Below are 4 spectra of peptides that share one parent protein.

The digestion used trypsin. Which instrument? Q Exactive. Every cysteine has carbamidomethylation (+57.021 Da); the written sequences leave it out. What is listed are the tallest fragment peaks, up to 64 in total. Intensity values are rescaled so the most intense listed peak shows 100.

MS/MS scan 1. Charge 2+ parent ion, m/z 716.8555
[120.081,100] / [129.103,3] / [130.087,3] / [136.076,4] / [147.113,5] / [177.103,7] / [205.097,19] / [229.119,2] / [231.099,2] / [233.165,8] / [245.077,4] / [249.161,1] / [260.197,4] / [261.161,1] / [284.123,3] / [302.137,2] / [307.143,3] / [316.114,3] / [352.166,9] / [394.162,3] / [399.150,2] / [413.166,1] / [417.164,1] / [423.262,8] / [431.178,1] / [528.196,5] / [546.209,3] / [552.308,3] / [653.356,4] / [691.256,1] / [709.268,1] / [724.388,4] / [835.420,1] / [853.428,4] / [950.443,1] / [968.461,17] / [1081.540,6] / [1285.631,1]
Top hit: FGFIDEATEYLK
Posterior probability: 0.99
Fragment ions: immonium F = 120.08, y1-H2O = 129.10, y1-NH3 = 130.09, immonium Y = 136.08, y1 = 147.11, a2 = 177.10, b2 = 205.10, internal-ID = 229.12, internal-TE = 231.10, internal-FI-CO = 233.17, internal-DE = 245.08, y2 = 260.20, internal-FI = 261.16, internal-EAT-H2O = 284.12, internal-EAT = 302.14, internal-DEA = 316.11, b3 = 352.17, internal-TEY = 394.16, internal-DEAT = 417.16, y3 = 423.26, internal-EATE = 431.18, y4 = 552.31, y5 = 653.36, y6 = 724.39, y7-H2O = 835.42, y7 = 853.43, y8-H2O = 950.44, y8 = 968.46, y9 = 1081.54, y11 = 1285.63

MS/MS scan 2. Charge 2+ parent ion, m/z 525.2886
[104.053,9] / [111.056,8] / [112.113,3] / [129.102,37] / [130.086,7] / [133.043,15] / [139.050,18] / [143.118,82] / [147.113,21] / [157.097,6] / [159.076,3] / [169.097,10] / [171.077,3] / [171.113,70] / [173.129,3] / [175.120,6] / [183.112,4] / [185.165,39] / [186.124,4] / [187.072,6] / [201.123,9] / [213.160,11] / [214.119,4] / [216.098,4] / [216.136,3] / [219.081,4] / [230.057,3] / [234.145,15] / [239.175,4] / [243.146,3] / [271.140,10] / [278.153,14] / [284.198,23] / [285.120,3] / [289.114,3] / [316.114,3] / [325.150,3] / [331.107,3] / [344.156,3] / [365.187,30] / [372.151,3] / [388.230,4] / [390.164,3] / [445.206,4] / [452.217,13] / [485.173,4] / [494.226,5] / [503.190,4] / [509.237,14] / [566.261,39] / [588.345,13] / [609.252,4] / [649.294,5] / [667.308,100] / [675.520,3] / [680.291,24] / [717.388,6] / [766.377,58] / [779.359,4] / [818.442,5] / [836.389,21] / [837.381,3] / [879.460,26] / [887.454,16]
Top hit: AVIVTGGSSMK
Posterior probability: 0.99
Fragment ions: immonium M = 104.05, y1-H2O = 129.10, y1-NH3 = 130.09, a2 = 143.12, y1 = 147.11, internal-TG = 159.08, b2 = 171.11, internal-VT-CO = 173.13, internal-VT-H2O = 183.11, internal-VI-CO = 185.17, internal-VT = 201.12, internal-VI = 213.16, internal-TGG = 216.10, internal-SM = 219.08, y2 = 278.15, b3 = 284.20, internal-GGSS = 289.11, y7-H2O 2+ = 325.15, y3 = 365.19, y4 = 452.22, y5 = 509.24, y6 = 566.26, y7-H2O = 649.29, y7 = 667.31, y8 = 766.38, y9 = 879.46

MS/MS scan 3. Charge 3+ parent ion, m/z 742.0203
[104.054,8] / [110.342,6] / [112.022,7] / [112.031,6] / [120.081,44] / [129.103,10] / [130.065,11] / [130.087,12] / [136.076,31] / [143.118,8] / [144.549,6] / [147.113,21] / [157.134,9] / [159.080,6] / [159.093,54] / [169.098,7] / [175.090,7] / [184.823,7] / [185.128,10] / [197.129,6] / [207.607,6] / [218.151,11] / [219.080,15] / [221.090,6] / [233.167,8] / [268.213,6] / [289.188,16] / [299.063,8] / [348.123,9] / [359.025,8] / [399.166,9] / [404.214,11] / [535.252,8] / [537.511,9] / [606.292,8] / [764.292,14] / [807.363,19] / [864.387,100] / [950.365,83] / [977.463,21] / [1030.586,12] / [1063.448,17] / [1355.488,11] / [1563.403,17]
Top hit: M(+15.99)AEFGPDWIIALGGGSAMDAAK
Posterior probability: 0.99
Fragment ions: immonium M = 104.05, immonium F = 120.08, y1-H2O = 129.10, y1-NH3 = 130.09, y1 = 147.11, internal-IA-CO = 157.13, immonium W = 159.09, internal-IA = 185.13, y2 = 218.15, b2 = 219.08, y3 = 289.19, b3 = 348.12, internal-PDW = 399.17, y4 = 404.21, y5 = 535.25, y6 = 606.29, b7 = 764.29, y9 = 807.36, y10 = 864.39, b8 = 950.37, y11 = 977.46, b9 = 1063.45

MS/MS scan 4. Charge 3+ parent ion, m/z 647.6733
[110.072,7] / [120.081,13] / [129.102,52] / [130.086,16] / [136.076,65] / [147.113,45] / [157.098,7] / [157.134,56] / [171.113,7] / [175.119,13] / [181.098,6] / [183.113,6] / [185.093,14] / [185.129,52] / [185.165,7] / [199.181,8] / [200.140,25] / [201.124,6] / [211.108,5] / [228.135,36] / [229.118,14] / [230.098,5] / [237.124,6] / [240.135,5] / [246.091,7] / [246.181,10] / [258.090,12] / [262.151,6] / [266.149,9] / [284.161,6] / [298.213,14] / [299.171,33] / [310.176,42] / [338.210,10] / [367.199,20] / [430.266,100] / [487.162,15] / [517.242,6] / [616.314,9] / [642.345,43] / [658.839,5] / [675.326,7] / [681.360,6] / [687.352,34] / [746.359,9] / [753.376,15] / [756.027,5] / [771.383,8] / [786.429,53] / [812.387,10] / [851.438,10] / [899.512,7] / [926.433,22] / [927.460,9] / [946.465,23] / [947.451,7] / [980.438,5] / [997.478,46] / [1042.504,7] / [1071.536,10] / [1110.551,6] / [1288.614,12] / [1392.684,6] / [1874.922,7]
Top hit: KAGMEVAVIDGVEPDPSVK
Posterior probability: 0.99
Fragment ions: b3-H2O 2+ = 120.08, y1-H2O = 129.10, y1-NH3 = 130.09, y1 = 147.11, b2-NH3 = 183.11, b2 = 200.14, b3-NH3 = 240.14, y2 = 246.18, internal-PSV-H2O = 266.15, internal-PSV = 284.16, y4 = 430.27, b5 = 517.24, b6 = 616.31, y6 = 642.35, b7 = 687.35, y7-H2O = 753.38, y7 = 771.38, b8 = 786.43, b9 = 899.51, y9 = 927.46, y10 = 1042.50, b11 = 1071.54
Further peaks fit a co-eluting peptide: NLAVPCNDITVAHFESR, charge 3, m/z 648.32; its peaks: y1 = 175.12, b2 = 228.14, y2 = 262.15, b3 = 299.17, y5 = 675.33, y6 = 746.36, b9 = 997.48

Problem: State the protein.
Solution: Iron-containing alcohol dehydrogenase (TPE_0336, S5ZJU8, Treponema pedis).

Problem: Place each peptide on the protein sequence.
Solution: AVIVTGGSSMK (30-40), FGFIDEATEYLK (42-53), KAGMEVAVIDGVEPDPSVK (54-72), MAEFGPDWIIALGGGSAMDAAK (81-102).

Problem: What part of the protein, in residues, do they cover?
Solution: Coverage = 64/384 residues = 17%.